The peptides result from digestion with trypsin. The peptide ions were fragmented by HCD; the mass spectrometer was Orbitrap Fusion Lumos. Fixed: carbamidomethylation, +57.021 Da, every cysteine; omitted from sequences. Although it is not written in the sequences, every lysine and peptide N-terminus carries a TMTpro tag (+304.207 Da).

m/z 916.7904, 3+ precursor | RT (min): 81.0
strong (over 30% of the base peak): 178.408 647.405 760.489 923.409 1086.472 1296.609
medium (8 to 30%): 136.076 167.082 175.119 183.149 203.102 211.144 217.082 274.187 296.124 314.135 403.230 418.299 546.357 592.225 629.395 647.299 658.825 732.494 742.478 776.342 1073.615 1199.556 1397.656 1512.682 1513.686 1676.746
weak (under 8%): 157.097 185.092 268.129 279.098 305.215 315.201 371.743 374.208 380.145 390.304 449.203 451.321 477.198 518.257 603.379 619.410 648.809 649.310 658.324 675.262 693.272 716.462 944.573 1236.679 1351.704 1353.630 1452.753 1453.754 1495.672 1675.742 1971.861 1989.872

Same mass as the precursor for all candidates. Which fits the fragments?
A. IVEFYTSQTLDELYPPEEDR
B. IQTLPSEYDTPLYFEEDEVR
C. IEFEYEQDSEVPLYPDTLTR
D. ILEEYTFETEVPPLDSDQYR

Answer B: IQTLPSEYDTPLYFEEDEVR. Matched b and y ions: 2 for A, 23 for B, 2 for C and 2 for D.

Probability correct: 99%
Peaks accounted for:
* 136.076 = imm Y
* 157.097 = PS-CO internal
* 167.082 = PS-H2O internal
* 175.119 = y1
* 183.149 = LP-CO internal
* 185.092 = PS internal
* 211.144 = LP internal
* 217.082 = SE internal
* 274.187 = y2
* 279.098 = YD internal
* 296.124 = PSE-H2O internal
* 305.215 = whole tag
* 314.135 = PSE internal
* 374.208 = PLY internal
* 380.145 = SEY internal
* 390.304 = a1
* 403.230 = y3
* 418.299 = b1
* 477.198 = PSEY internal
* 518.257 = y4
* 546.357 = b2
* 592.225 = PSEYD internal
* 619.410 = a3
* 629.395 = b3-H2O
* 647.299 = y5
* 647.405 = b3
* 648.809 = y10^2
* 649.310 = y10^2 iso1
* 693.272 = PSEYDT internal
* 732.494 = a4
* 742.478 = b4-H2O
* 760.489 = b4
* 776.342 = y6
* 923.409 = y7
* 944.573 = b6
* 1073.615 = b7
* 1086.472 = y8
* 1199.556 = y9
* 1236.679 = b8
* 1296.609 = y10
* 1351.704 = b9
* 1397.656 = y11
* 1452.753 = b10
* 1453.754 = b10 iso1
* 1512.682 = y12
* 1513.686 = y12 iso1
* 1675.742 = y13
* 1676.746 = y13 iso1
* 1971.861 = y16-NH3